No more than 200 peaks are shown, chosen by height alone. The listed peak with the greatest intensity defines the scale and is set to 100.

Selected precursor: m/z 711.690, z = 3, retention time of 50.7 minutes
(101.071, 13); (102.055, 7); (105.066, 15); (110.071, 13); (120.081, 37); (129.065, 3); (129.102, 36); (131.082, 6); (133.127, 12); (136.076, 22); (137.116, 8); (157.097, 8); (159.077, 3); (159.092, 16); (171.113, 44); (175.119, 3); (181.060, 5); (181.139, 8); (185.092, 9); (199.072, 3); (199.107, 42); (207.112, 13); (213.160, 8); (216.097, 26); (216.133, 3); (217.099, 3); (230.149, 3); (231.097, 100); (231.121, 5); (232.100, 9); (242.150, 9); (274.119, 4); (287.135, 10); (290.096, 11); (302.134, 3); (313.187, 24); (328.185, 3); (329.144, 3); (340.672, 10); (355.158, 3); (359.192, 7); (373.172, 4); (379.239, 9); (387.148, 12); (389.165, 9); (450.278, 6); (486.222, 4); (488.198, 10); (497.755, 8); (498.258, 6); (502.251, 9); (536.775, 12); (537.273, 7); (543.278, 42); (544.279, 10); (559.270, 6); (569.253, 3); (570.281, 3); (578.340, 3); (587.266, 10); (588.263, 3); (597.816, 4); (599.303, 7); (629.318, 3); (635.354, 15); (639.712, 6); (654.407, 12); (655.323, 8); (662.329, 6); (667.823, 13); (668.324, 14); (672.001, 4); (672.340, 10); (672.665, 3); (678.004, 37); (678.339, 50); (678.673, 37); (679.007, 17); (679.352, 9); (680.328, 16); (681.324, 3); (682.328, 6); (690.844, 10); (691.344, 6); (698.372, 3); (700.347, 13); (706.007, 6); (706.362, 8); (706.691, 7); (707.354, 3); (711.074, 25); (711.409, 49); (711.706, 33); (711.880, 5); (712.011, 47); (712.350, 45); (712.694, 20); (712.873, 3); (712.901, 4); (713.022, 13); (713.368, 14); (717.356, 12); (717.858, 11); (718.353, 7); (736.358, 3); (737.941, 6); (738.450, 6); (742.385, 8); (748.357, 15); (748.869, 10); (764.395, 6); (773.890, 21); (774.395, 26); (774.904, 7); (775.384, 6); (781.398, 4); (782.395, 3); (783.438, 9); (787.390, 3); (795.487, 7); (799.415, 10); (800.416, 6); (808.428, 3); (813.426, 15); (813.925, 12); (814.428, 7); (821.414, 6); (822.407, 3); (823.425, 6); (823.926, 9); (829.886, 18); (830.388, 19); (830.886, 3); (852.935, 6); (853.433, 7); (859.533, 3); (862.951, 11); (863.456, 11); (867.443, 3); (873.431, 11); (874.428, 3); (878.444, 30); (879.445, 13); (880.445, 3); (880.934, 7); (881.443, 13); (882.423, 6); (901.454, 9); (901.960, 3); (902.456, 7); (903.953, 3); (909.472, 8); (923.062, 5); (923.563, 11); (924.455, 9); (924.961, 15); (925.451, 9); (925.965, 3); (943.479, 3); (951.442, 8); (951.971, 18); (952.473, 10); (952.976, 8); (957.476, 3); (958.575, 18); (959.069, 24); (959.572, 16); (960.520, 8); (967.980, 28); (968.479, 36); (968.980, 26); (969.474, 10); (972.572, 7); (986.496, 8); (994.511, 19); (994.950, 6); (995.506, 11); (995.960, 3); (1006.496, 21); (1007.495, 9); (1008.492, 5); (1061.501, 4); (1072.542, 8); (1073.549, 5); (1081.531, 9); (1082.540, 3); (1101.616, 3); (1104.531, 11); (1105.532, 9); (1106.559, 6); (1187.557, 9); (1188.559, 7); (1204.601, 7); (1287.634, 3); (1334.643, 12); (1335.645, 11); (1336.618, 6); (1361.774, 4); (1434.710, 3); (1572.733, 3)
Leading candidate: TPSSDVLVFDYTKHPSKPD (0.99)
Formula: C96H145N23O32
Matched intensity: 46%
Observed mass: 2132.048 Da
Order not shown by the fragments: P15-S16, P18-D19
Explained peaks: {"110.071": "imm. H", "120.081": "imm. F", "136.076": "imm. Y", "171.113": "a2", "199.107": "b2", "231.097": "y2", "232.100": "y2 iso1", "290.096": "internal-SSD", "302.134": "internal-SDV", "313.187": "internal-PSK", "328.185": "internal-DVL", "340.672": "y6 2+", "355.158": "b4-H2O", "359.192": "y3", "373.172": "b4", "387.148": "internal-PSSD", "389.165": "internal-SSDV", "486.222": "internal-PSSDV", "488.198": "b5", "536.775": "y9 2+", "537.273": "y9 2+ iso1", "543.278": "y5", "544.279": "y5 iso1", "559.270": "a6", "569.253": "b6-H2O", "587.266": "b6", "599.303": "internal-PSSDVL", "662.329": "y6-H2O", "667.823": "y11 2+", "668.324": "y11 2+ iso1", "678.004": "y18 3+", "678.339": "y18 3+ iso1", "678.673": "y18 3+ iso2", "679.007": "y18 3+ iso3", "680.328": "y6", "682.328": "b7-H2O", "700.347": "b7", "706.007": "parent-NH3 3+", "717.356": "y12 2+", "717.858": "y12 2+ iso1", "718.353": "y12 2+ iso2", "773.890": "y13 2+", "774.395": "y13 2+ iso1", "781.398": "b8-H2O", "782.395": "b8-H2O iso1", "787.390": "b14-NH3 2+", "799.415": "b8", "800.416": "b8 iso1", "808.428": "y7", "823.425": "y14 2+", "823.926": "y14 2+ iso1", "880.934": "y15 2+", "881.443": "y15 2+ iso1", "909.472": "y8", "924.455": "y16 2+", "924.961": "y16 2+ iso1", "943.479": "b17-NH3 2+", "951.971": "b17 2+", "952.473": "b17 2+ iso1", "952.976": "b17 2+ iso2", "967.980": "y17 2+", "968.479": "y17 2+ iso1", "968.980": "y17 2+ iso2", "969.474": "y17 2+ iso3", "1061.501": "b10", "1072.542": "y9", "1073.549": "y9 iso1", "1187.557": "y10", "1188.559": "y10 iso1", "1334.643": "y11", "1335.645": "y11 iso1"}

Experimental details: Species of origin: Homo sapiens. Recorded for this sample: extract: whole proteome; method: triplex SILAC (light/medium/heavy), basic reversed-phase fractionation, Q Exactive; silac mix: light lenalidomide 1 uM, medium lenalidomide 10 uM, heavy DMSO; fraction: 04. Fragmentation type: HCD.